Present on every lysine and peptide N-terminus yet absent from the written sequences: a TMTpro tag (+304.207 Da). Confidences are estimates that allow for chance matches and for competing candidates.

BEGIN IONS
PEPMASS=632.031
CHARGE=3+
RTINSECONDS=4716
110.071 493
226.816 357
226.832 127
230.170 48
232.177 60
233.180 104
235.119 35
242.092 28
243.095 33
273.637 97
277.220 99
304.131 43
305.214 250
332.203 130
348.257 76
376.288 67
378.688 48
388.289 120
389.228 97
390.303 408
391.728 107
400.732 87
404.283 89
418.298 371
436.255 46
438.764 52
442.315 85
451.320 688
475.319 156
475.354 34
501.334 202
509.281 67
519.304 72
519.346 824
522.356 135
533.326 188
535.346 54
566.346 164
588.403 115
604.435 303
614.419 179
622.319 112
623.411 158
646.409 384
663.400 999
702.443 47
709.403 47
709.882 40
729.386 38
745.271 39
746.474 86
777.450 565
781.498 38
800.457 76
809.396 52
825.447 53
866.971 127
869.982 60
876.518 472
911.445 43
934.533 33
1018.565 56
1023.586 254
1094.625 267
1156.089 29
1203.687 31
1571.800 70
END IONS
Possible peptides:
  VELMVFAHPDK | confident
Elemental formula: C75[13C]14H142N16[15N]4O22S
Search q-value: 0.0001
Residues the ladder does not order: none
Interpreted peaks: y1 at 451.32; y2 at 566.35; y3 at 663.40; y3 2+ at 332.20; y4 at 800.46; y4 2+ at 400.73; y5 2+ at 436.26; y6 at 1018.57; b1 at 404.28; b2 at 533.33; b3 at 646.41; b4 at 777.45; b5 at 876.52; b6 at 1023.59; b7 at 1094.63; y4-H2O 2+ at 391.73; a1 at 376.29; int HP at 235.12; Imm-H at 110.07; cleaved tag at 305.21

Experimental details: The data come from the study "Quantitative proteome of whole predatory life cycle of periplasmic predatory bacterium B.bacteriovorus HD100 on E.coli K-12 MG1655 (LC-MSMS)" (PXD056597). The sample comes from Bdellovibrio bacteriovorus HD100. Experimental condition: strain: HD100 and K-12 MG1655; material: cell pellet; genotype: wild type; medium: Ca/HEPES buffer. Protease used: trypsin. Instrument = Orbitrap Fusion Lumos.